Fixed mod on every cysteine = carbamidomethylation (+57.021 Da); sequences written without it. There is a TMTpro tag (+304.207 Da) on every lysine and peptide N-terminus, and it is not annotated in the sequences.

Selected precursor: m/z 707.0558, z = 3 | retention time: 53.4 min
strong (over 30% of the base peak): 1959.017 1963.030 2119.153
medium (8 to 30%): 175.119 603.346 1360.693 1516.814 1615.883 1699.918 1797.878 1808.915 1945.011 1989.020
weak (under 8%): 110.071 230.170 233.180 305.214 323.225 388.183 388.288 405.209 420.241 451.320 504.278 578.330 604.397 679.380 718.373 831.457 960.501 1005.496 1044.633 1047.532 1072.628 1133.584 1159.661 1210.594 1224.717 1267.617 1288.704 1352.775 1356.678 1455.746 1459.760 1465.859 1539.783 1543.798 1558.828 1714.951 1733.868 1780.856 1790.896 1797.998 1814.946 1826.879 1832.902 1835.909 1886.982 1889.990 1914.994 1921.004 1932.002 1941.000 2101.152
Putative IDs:
1. DKGYSELDVVTER: 0.99
PTMs: only the fixed ones
Elemental formula: C80[13C]14H153N19[15N]4O31
Monoisotopic mass: 2118.1454 Da
Precursor error: +0.1 ppm
Explained intensity: 41%
Bonds covered: 11 of 12
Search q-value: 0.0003
Protein match: Spermatogenesis-associated protein 2 (Spata2, Q66HP6)
Residues: 178-190
Organism: Rattus norvegicus
What each peak is: 175.119 -> y1 | 305.214 -> cleaved tag | 388.183 -> y3-NH3 | 405.209 -> y3 | 420.241 -> b1 | 504.278 -> y4 | 603.346 -> y5 | 718.373 -> y6 | 831.457 -> y7 | 960.501 -> y8 | 1044.633 -> a4 | 1047.532 -> y9 | 1072.628 -> b4 | 1159.661 -> b5 | 1210.594 -> y10 | 1267.617 -> y11 | 1288.704 -> b6 | 1516.814 -> b8 | 1615.883 -> b9 | 1699.918 -> y12 | 1714.951 -> b10 | 1797.998 -> b11-H2O | 2119.153 -> precursor

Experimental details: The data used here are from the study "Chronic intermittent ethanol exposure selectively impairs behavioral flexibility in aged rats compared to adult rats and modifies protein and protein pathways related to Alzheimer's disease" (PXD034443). The sample originates from Rattus norvegicus. Recorded for this sample: material: hippocampus; time: young adult (8 weeks old at start); tmt mix: ethanol gavage and water gavage rats; fraction: 19. Enzyme: trypsin. MS instrument: Q Exactive HF.